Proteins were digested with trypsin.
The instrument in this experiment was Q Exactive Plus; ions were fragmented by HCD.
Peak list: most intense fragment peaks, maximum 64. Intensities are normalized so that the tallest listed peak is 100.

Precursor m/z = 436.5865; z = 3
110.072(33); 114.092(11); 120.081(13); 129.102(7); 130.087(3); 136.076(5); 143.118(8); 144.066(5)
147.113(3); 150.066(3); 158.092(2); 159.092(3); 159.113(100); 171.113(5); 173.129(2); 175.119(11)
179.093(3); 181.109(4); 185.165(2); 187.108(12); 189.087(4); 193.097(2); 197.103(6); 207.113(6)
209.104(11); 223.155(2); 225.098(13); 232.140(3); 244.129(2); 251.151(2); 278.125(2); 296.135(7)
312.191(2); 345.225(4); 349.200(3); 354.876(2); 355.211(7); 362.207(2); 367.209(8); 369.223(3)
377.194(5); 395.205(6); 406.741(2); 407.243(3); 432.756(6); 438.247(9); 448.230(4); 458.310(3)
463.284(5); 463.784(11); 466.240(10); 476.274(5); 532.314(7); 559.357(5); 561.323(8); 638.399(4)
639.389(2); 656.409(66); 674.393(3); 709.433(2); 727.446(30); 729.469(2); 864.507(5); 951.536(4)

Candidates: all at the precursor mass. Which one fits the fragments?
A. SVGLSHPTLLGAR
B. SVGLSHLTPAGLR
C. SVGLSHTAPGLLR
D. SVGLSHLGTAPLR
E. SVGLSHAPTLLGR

Choice E, SVGLSHAPTLLGR.

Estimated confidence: 0.99
Assigned peaks:
a2 159.113
y6 656.409
imm. H 110.072
y7 727.446
internal SH 225.098
b2 187.108
y1 175.119
internal HA 209.104
y11^2 561.323
internal GL-28 143.118
internal SHA 296.135
internal GLSH 395.205
y8^2 432.756
internal SH-28 197.103
internal GL 171.113
y9^2 476.274
y5 559.357
y8 864.507
y3 345.225
y9 951.536
internal HA-28 181.109
y6-18 638.399
y2 232.140
y4 458.310
y1-17 158.092
y6-17 639.389
b3 244.129
internal SHA-18 278.125
y7-18 709.433
internal PTL 312.191